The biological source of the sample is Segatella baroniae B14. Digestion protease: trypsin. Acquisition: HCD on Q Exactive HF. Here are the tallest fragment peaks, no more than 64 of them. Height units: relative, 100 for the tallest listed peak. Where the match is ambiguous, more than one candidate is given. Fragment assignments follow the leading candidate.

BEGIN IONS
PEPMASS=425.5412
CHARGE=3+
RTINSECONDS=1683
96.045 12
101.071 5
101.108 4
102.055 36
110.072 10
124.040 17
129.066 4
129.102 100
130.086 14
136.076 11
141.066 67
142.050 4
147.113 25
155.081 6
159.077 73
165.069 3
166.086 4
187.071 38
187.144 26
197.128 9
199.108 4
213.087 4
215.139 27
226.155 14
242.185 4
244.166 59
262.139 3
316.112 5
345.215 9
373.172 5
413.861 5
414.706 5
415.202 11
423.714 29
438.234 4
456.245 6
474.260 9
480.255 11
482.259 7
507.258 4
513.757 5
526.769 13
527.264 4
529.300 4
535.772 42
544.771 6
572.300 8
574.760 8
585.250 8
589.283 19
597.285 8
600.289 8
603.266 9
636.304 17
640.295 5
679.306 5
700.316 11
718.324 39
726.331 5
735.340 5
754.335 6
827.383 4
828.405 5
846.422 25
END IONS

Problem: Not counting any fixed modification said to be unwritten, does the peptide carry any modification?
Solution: No, nothing to report.

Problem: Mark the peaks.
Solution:
129.102: y1-H2O
159.077: a2
244.166: y2
535.772: y9-H2O++
718.324: y6
187.071: b2
102.055: imm E
423.714: y7++
846.422: y7
147.113: y1
589.283: y5
226.155: y2-H2O
130.086: y1-NH3
480.255: y8++
415.202: y7-NH3++
700.316: y6-H2O
474.260: y4
345.215: y3
600.289: y10-H2O++
456.245: y4-H2O
544.771: y9++
373.172: int(KED)
414.706: y7-H2O++
828.405: y7-H2O
316.112: b3
199.108: int(TP)
101.108: imm K
242.185: int(IK)

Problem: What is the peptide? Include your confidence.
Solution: GEEIKEDETPK
Match confidence: 99%

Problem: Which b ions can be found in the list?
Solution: b2 and b3.

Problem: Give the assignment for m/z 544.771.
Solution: m/z 544.771 corresponds to y9++, i.e. the last 9 residues (EIKEDETPK), charge 2+.

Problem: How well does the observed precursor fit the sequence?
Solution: The m/z calculates to 425.5419, so the error is -1.6 ppm.

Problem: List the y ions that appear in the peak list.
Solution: y1, y2, y3, y4, y5, y6, y7, y8 and y9.